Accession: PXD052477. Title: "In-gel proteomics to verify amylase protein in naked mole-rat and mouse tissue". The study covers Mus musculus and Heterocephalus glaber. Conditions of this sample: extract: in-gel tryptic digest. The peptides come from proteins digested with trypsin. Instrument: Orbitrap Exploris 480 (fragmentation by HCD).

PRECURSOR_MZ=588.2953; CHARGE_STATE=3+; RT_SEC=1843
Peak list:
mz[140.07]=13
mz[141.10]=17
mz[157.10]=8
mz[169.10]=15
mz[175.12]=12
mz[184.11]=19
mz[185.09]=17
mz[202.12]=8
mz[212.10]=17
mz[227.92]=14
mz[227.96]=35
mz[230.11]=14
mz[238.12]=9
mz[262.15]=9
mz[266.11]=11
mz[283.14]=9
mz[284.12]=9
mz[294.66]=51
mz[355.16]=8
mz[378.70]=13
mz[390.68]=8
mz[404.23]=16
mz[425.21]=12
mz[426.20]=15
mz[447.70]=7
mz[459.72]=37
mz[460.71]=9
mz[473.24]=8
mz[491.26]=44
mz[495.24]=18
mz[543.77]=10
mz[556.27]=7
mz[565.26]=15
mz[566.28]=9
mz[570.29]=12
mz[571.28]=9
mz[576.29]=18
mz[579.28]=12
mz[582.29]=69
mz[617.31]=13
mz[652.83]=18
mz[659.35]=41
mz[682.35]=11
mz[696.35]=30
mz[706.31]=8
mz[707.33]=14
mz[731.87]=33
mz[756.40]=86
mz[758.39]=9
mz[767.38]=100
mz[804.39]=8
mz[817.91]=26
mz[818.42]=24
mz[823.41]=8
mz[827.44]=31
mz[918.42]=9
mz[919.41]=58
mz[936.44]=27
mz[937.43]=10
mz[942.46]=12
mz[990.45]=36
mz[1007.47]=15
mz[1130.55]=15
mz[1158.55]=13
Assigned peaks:
- int AP-CO, 141.10
- int PS-CO, 157.10
- int AP, 169.10
- y1, 175.12
- int PS, 185.09
- a2, 202.12
- b2-H2O, 212.10
- b2, 230.11
- y2, 262.15
- b3-H2O, 283.14
- b3-NH3, 284.12
- y6^2+, 294.66
- b4-NH3, 355.16
- y8^2+, 378.70
- y4, 404.23
- y5-H2O, 473.24
- y5, 491.26
- y6-NH3, 571.28
- prec-H2O^3+, 582.29
- y13^2+, 617.31
- y14^2+, 652.83
- y7, 659.35
- b8-H2O, 682.35
- y15^2+, 696.35
- y16^2+, 731.87
- y8, 756.40
- y17-H2O^2+, 758.39
- y17^2+, 767.38
- y18^2+, 817.91
- y9, 827.44
- b10-H2O, 918.42
- b10-NH3, 919.41
- b10, 936.44
- b11-NH3, 990.45
- b11, 1007.47
- b13-NH3, 1158.55
Rank 1: QTAASAGLVDAPAPSAASR + a sodium ion in place of a proton (+21.982 Da) (site open) [90%]
Neutral mass: 1761.864 Da